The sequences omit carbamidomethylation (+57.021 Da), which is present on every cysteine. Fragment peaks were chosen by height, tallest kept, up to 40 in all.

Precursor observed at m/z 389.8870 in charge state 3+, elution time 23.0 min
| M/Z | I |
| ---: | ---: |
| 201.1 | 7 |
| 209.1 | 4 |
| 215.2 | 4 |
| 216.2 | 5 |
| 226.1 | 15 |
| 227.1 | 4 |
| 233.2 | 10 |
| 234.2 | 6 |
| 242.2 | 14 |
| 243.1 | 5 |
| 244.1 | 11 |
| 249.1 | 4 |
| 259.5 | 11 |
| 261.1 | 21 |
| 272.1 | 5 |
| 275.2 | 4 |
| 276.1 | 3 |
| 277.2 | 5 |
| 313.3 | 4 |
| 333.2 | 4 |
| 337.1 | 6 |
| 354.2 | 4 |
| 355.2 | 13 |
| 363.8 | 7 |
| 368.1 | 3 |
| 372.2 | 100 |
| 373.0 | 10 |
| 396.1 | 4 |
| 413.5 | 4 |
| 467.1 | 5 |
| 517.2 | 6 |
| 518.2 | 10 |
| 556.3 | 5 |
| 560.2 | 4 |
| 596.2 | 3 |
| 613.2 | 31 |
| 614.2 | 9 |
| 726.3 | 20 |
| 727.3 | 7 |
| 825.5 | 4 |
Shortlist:
- TVAAVLGSNHAK (99%)
Mods: none
Calculated mass: 1166.6408 Da
Precursor error: -1.4 ppm
Explained intensity: 31%
Bonds covered: 6 of 11
Neutral mass: 1166.639 Da
Peaks accounted for: 244.1: a3; 272.1: b3; 337.1: y3-H2O; 355.2: y3; 363.8: y7(2+); 556.3: y5; 596.2: y6-NH3; 613.2: y6; 614.2: y6 isotope; 726.3: y7; 727.3: y7 isotope; 825.5: y8

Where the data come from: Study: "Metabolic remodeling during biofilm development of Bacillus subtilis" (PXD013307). The material is from Bacillus subtilis subsp. subtilis NCIB 3610 = ATCC 6051 = DSM 10. Sample details: strain: NCIB 3610; material: pellicle biofilm cells; time: 28 h. For digestion, trypsin was used. Which fragmentation method? HCD. Fragments were measured at unit resolution, so match them within 0.5 m/z.